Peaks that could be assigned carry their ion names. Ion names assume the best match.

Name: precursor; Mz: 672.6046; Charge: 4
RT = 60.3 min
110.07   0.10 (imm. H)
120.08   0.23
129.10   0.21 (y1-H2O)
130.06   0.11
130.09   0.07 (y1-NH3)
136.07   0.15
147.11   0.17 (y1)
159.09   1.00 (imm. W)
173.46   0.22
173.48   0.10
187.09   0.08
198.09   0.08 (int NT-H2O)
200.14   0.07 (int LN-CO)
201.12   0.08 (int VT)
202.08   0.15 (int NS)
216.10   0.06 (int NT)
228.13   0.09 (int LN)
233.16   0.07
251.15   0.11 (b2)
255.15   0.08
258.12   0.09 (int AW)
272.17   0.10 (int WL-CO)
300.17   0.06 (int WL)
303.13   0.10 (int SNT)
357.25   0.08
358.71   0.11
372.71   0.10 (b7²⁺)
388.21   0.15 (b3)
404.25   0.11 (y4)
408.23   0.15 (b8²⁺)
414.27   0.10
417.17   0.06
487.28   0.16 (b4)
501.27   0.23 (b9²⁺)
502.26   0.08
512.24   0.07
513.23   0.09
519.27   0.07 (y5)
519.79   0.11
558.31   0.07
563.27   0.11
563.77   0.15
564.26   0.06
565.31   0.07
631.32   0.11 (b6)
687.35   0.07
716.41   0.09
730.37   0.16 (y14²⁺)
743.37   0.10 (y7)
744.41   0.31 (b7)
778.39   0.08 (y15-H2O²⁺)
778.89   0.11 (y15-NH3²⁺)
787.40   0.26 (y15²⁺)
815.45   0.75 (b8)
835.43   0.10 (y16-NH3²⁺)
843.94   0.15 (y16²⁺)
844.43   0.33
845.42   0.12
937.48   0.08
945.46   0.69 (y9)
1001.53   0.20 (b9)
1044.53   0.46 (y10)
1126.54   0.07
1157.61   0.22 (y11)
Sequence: LHHVSGLAWLNSNTLVTTSHDASVK
Conf.: confident
Molecular formula: C118H187N35O37
Monoisotopic mass: 2686.3827 Da
Precursor error: +2.4 ppm
Explained intensity: 71%
Bond coverage: 16 of 24
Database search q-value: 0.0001
Protein: WD repeat-containing 1 (ROHU_006830, A0A498MPH1)
Protein positions: 171-195
Species: Labeo rohita
Measured neutral mass: 2686.389 Da

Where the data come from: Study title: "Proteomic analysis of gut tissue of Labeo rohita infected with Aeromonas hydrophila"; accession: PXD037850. Derived from Labeo rohita. Sample details: material: intestine tissue; treatment: vehicle (PBS injection); time: 48 hours post infection. Protein cleavage by trypsin. Fragmentation: HCD; instrument: Orbitrap Fusion.